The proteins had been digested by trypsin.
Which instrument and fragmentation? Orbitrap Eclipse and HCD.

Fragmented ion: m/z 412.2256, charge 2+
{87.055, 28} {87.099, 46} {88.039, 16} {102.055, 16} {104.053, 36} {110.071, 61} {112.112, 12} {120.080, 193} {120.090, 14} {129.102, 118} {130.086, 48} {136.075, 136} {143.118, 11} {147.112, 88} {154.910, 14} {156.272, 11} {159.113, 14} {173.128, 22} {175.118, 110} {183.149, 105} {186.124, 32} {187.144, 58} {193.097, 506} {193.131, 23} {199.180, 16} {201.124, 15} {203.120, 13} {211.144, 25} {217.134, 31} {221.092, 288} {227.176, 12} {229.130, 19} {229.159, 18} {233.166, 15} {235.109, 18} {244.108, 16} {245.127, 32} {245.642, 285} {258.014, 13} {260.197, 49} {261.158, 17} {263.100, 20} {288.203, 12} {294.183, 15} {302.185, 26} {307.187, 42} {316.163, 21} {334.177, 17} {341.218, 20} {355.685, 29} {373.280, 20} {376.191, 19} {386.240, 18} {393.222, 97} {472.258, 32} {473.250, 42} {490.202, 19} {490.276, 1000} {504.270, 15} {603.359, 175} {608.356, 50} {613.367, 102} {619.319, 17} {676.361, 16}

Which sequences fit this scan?
GYLPFAR [0.85]

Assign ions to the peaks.
Imm-F = 120.080 | Imm-Y = 136.075 | y1 = 175.118 | LP-CO internal = 183.149 | a2 = 193.097 | LP internal = 211.144 | PF-CO internal = 217.134 | b2 = 221.092 | y2-NH3 = 229.130 | PF internal = 245.127 | y4^2 = 245.642 | y5^2 = 302.185 | b3-H2O = 316.163 | b3 = 334.177 | y3 = 393.222 | y4-NH3 = 473.250 | y4 = 490.276 | y5 = 603.359